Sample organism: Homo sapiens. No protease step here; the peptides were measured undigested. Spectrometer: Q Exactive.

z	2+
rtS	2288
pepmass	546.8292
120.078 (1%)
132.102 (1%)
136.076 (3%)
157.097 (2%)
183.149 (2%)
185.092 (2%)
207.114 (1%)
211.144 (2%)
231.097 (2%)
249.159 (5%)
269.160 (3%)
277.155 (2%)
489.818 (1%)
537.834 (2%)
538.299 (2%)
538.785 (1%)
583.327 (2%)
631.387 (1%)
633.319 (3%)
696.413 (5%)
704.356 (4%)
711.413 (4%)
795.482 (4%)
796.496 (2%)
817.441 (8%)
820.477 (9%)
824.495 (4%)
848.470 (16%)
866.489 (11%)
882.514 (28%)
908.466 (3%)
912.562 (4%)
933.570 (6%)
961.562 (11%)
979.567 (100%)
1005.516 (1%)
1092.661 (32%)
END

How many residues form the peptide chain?
Peptide length = 10 residues.

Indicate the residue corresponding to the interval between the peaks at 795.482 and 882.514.
The residue mass of serine (S) is 87.032, which matches the gap of 87.032.

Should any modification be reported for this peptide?
The answer is no.

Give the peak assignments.
y1 +L 132.102, y2 +H 269.160, y5 +RSA 583.327, y6 +L 696.413, y7 +V 795.482, y8 +S 882.514, y9 +P 979.567, b2 +IP 211.144, b8 824.495, b9 +H 961.562, a2 183.149, PS-CO internal 157.097, PS internal 185.092

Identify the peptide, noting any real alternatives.
IPSVLRSAHL (secure, 99%)

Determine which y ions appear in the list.
y1, y2, y5, y6, y7, y8 and y9.